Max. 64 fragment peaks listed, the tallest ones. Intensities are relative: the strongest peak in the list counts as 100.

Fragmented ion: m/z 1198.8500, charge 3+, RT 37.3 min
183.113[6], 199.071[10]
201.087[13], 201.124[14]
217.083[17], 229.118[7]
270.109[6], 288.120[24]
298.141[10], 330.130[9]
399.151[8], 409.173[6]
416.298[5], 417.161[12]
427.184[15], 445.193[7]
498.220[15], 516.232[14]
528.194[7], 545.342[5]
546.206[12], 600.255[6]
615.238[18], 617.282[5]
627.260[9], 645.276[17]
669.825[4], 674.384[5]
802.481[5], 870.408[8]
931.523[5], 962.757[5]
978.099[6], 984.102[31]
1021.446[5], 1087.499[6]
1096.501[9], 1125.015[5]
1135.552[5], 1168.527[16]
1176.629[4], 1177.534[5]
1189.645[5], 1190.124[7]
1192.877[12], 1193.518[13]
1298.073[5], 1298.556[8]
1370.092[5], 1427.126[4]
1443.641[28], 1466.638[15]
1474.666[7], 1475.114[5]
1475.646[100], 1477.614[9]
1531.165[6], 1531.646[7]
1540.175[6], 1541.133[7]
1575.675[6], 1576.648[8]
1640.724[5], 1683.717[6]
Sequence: EVSEAEPGGGSSGDSGPPEESGQEM[+15.9949]MEEKEEIRK, 50%; alternatively EVSEAEPGGGSSGDSGPPEESGQEMM[+15.9949]EEKEEIRK, 45%
The peaks do not settle the modification site.
Protein match: Eukaryotic peptide chain release factor GTP-binding subunit ERF3B (GSPT2, Q8IYD1)
Position in protein: 155-188
Organism: Homo sapiens
Precursor neutral mass: 3593.528 Da
Marked peaks (best match): SE-H2O internal (199.071) | EA internal (201.087) | a2+ (201.124) | SE internal (217.083) | b2+ (229.118) | SEA-H2O internal (270.109) | SEA internal (288.120) | b3-H2O+ (298.141) | EAE internal (330.130) | y3+ (416.298) | SEAE internal (417.161) | b4-H2O+ (427.184) | b4+ (445.193) | b5-H2O+ (498.220) | b5+ (516.232) | y4+ (545.342) | a6+ (617.282) | b6-H2O+ (627.260) | b6+ (645.276) | y10++ (669.825) | y5+ (674.384) | y6+ (802.481) | y14++ (870.408) | y7+ (931.523) | y18-H2O++ (1087.499) | y18++ (1096.501) | y19++ (1125.015) | y20++ (1168.527) | y23++ (1298.073) | y25++ (1370.092) | y27++ (1427.126) | y28-CH4SO++ (1443.641) | y28-H2O++ (1466.638) | y28++ (1475.646) | y29-H2O++ (1531.165) | y29-NH3++ (1531.646) | y29++ (1540.175) | y30++ (1575.675) | y32++ (1683.717)

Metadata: The biological material was derived from Homo sapiens. Proteins were proteolysed with trypsin. Precursors were fragmented using HCD.